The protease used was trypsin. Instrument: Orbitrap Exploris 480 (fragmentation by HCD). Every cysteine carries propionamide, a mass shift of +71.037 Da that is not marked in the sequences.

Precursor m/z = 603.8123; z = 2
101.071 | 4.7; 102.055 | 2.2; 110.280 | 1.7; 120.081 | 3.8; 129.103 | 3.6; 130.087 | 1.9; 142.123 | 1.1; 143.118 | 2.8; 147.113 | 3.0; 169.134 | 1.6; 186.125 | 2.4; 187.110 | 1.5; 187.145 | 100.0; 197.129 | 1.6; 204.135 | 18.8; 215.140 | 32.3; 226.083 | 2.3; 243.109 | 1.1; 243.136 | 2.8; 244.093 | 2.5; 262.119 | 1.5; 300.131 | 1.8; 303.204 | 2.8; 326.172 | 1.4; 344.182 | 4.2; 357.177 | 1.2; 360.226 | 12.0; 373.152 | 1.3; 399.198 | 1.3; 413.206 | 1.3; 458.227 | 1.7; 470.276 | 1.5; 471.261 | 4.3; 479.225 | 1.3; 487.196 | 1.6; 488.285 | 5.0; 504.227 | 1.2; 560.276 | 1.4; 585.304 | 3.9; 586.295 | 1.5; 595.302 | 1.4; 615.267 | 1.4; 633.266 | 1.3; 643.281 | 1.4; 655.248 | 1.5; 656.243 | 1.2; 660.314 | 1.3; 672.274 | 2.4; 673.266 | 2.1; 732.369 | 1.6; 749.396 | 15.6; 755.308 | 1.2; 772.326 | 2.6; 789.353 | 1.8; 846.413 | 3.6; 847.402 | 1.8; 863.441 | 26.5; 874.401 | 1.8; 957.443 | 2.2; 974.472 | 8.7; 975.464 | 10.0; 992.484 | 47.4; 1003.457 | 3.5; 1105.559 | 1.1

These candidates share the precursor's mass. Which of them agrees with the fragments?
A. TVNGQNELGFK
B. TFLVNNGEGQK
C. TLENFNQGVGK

Pick C, TLENFNQGVGK. Matches (b and y ions) = 2 for A, 2 for B and 13 for C.

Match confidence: 99%
Interpreted peaks: {"147.113": "y_1", "204.135": "y_2", "303.204": "y_3", "360.226": "y_4", "488.285": "y_5", "749.396": "y_7", "863.441": "y_8", "992.484": "y_9", "1105.559": "y_10", "215.140": "b_2", "344.182": "b_3", "458.227": "b_4", "847.402": "b_7", "129.103": "y_1-H2O", "130.087": "y_1-NH3", "186.125": "y_2-H2O", "187.110": "y_2-NH3", "471.261": "y_5-NH3", "585.304": "y_6-NH3", "732.369": "y_7-NH3", "846.413": "y_8-NH3", "974.472": "y_9-H2O", "975.464": "y_9-NH3", "197.129": "b_2-H2O", "326.172": "b_3-H2O", "187.145": "a_2", "595.302": "precursor-NH3++", "226.083": "int. EN-H2O", "243.109": "int. NQ", "243.136": "int. LE", "244.093": "int. EN", "262.119": "int. NF", "300.131": "int. NQG", "357.177": "int. LEN", "399.198": "int. NQGV", "101.071": "imm. Q", "102.055": "imm. E", "120.081": "imm. F"}